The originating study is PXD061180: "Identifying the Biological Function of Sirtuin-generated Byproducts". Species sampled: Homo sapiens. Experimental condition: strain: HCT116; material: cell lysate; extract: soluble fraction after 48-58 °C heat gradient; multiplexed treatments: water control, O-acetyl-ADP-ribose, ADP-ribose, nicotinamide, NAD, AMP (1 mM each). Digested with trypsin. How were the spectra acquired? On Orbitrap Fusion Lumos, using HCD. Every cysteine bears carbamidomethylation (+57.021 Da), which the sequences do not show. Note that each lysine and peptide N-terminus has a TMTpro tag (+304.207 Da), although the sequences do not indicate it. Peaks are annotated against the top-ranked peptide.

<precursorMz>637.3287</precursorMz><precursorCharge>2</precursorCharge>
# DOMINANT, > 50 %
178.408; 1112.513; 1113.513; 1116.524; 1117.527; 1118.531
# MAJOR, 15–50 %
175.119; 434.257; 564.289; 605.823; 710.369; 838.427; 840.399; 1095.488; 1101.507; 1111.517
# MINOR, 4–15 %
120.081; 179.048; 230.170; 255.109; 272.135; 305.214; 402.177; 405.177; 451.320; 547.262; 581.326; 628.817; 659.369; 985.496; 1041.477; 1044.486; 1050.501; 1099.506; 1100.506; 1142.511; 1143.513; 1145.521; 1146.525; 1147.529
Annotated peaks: 840.399 y6, 564.289 y4, 175.119 y1, 838.427 b4, 710.369 b3, 434.257 b1, 120.081 immonium F, 581.326 b2, 272.135 y2-NH3, 305.214 intact tag, 405.177 internal FEQ, 985.496 b5, 628.817 precursor-NH3²⁺, 547.262 y4-NH3
Putative peptide: EFEQFNR
Certainty: 99%
Runners-up: none
Modified residues: only the fixed ones; Formula: C51[13C]7H85N13[15N]2O17; Calculated mass: 1272.6423 Da; Bond coverage: 6 of 6; From protein: Syndetin (VPS50, Q96JG6); Residues: 822-828; Observed mass: 1272.643 Da; Order not fixed by the main ion series: none